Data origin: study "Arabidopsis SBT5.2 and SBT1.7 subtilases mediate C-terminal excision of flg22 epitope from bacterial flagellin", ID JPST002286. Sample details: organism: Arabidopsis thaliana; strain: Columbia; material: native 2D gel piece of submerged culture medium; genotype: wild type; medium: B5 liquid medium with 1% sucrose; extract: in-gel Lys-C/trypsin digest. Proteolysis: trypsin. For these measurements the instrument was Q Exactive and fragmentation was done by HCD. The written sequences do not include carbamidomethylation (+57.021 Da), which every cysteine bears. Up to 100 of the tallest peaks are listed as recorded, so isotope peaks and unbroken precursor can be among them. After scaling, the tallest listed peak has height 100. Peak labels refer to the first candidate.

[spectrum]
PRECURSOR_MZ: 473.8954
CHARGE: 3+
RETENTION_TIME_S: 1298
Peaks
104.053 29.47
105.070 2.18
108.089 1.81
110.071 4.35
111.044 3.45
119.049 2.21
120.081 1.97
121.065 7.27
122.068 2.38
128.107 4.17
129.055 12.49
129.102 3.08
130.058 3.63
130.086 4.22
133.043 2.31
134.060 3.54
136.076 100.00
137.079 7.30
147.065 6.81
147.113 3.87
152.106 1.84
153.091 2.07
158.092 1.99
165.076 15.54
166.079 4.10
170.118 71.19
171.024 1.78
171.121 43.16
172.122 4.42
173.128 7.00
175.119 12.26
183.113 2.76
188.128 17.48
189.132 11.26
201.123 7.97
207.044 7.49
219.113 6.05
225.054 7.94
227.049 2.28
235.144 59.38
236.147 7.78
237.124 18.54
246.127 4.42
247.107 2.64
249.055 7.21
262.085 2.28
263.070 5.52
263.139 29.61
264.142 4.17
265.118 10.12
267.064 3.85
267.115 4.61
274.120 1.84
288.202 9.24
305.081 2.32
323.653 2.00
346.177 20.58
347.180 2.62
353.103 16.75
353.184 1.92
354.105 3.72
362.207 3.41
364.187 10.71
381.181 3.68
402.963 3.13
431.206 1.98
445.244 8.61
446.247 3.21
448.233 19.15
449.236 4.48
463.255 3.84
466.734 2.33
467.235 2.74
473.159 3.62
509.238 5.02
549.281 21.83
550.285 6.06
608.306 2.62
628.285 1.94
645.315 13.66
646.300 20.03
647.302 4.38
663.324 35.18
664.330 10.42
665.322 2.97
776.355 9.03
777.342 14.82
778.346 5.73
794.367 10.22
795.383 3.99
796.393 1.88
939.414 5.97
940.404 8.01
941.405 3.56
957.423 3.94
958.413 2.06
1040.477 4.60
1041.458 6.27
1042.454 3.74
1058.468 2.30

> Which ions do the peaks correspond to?
175.119 [y(1) +R]; 288.202 [y(2) +I]; 448.233 [y(3) +C]; 549.281 [y(4) +T]; 663.324 [y(5) +N]; 794.367 [y(6) +M]; 957.423 [y(7) +Y]; 1058.468 [y(8) +T]; 263.139 [b(2) +VY]; 362.207 [b(3) +V]; 463.255 [b(4) +T]; 158.092 [y(1)-NH3]; 431.206 [y(3)-NH3]; 645.315 [y(5)-H2O]; 646.300 [y(5)-NH3]; 323.653 [y(5)-NH3++]; 776.355 [y(6)-H2O]; 777.342 [y(6)-NH3]; 939.414 [y(7)-H2O]; 940.404 [y(7)-NH3]; 1041.458 [y(8)-NH3]; 445.244 [b(4)-H2O]; 608.306 [b(5)-H2O]; 235.144 [a(2)]; 173.128 [int. VT-CO]; 183.113 [int. VT-H2O]; 201.123 [int. VT]; 237.124 [int. TY-CO]; 246.127 [int. CI-CO]; 247.107 [int. TY-H2O]; 262.085 [int. TC]; 265.118 [int. TY]; 274.120 [int. CI]; 346.177 [int. YVT-H2O]; 364.187 [int. YVT]; 104.053 [immonium M]; 133.043 [immonium C(cam)]; 136.076 [immonium Y]; 137.079 [immonium Y 13C]; 236.147 [a(2) 13C]; 264.142 [b(2) 13C]; 347.180 [int. YVT-H2O 13C]; 446.247 [b(4)-H2O 13C]; 449.236 [y(3) 13C]; 550.285 [y(4) 13C]; 647.302 [y(5)-NH3 13C]; 664.330 [y(5) 13C]; 778.346 [y(6)-NH3 13C]; 941.405 [y(7)-NH3 13C]; 1042.454 [y(8)-NH3 13C]

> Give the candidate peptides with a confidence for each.
VYVTYMNTCIR, probability 0.99

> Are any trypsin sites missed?
No.

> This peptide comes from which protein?
Jacalin-related lectin 9 (JAL9, F4IB95, Arabidopsis thaliana), residues 194 to 204 (shared; other genes: 3).

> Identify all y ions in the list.
y1, y2, y3, y4, y5, y6, y7 and y8.